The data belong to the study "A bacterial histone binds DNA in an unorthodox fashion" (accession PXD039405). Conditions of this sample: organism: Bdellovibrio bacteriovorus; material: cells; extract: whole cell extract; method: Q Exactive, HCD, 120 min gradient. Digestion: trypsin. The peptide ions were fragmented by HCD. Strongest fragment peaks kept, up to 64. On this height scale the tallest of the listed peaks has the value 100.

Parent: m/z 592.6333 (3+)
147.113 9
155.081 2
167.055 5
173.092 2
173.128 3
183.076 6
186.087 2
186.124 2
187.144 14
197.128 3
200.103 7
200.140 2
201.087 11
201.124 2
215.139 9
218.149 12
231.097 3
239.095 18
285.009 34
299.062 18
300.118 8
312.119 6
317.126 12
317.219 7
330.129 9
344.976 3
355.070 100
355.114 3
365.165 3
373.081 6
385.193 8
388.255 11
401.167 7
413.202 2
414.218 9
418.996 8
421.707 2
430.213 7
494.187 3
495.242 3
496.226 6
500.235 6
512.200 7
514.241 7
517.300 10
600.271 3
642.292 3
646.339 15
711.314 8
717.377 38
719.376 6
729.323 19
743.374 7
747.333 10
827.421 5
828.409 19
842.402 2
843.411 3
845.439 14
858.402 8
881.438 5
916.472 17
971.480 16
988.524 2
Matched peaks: [(147.113, "y1+"), (186.087, "b2+"), (200.140, "y2-H2O+"), (201.124, "y2-NH3+"), (218.149, "y2+"), (312.119, "int AEE-H2O"), (317.126, "b3+"), (317.219, "y3+"), (330.129, "int AEE"), (388.255, "y4+"), (401.167, "int AEEA"), (414.218, "y8-H2O++"), (430.213, "b4+"), (517.300, "y5+"), (642.292, "b6-H2O+"), (646.339, "y6+"), (717.377, "y7+"), (729.323, "b7-H2O+"), (747.333, "b7+"), (827.421, "y8-H2O+"), (828.409, "y8-NH3+"), (842.402, "b8-H2O+"), (845.439, "y8+"), (916.472, "y9+")]
First choice: QGMITESLAQAEEAVAK
Est. probability: 99%
PTMs: none
Elemental formula: C74H126N20O28S
Calculated monoisotopic mass: 1774.8771 Da
Error: +0.5 ppm
Matched intensity: 40%
Bonds covered: 13 of 16
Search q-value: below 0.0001
Protein match: Uncharacterized protein (B9G79_17195, A0A1Z3NCH7)
Residues: 120-136